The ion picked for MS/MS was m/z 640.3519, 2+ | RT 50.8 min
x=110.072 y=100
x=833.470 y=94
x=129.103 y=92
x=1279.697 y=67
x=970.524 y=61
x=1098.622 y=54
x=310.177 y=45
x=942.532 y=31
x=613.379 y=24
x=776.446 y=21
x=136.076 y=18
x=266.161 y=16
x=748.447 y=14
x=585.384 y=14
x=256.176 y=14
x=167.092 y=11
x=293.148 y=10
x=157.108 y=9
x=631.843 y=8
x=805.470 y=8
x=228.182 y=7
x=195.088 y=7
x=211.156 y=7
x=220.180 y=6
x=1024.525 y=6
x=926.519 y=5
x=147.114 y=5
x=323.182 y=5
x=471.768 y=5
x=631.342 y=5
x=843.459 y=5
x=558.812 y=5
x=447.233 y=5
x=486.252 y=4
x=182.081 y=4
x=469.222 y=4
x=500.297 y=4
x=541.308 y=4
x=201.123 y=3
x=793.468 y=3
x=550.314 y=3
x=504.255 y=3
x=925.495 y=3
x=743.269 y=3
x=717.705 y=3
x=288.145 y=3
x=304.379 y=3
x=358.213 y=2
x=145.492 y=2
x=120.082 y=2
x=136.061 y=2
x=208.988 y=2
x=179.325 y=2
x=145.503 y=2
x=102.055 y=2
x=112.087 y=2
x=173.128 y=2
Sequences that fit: {"RVPFIYGHKY": "confident, 99%"}
PTMs: none
Formula: C63H90N16O13
Monoisotopic mass: 1278.6873 Da
Mass error: +1.5 ppm
Explained intensity: 78%
Bond coverage: 7 of 9
Protein: Very-long-chain enoyl-CoA reductase (TECR, Q9NZ01)
Position in protein: 108-117
Explained peaks:
mz,ion
110.072,H immonium
833.470,b7+
1279.697,precursor+
970.524,b8+
1098.622,b9+
310.177,y2+
942.532,a8+
613.379,b5+
776.446,b6+
136.076,Y immonium
266.161,HK internal
748.447,a6+
585.384,a5+
256.176,b2+
167.092,GH-CO internal
293.148,y2-NH3+
631.843,precursor-NH3++
805.470,a7+
228.182,a2+
195.088,GH internal
1024.525,y8+
323.182,GHK internal
631.342,precursor-H2O++
447.233,y3+
182.081,y1+
500.297,b4+
541.308,b9-NH3++
504.255,y4+
358.213,PFI internal
120.082,F immonium
112.087,R-NH3 immonium

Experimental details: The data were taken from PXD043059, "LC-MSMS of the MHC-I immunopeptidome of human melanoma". Derived from Homo sapiens. Sample details: extract: MHC class I immunoprecipitated peptides. Enzyme: none (no digestion step). Run on orbitrap.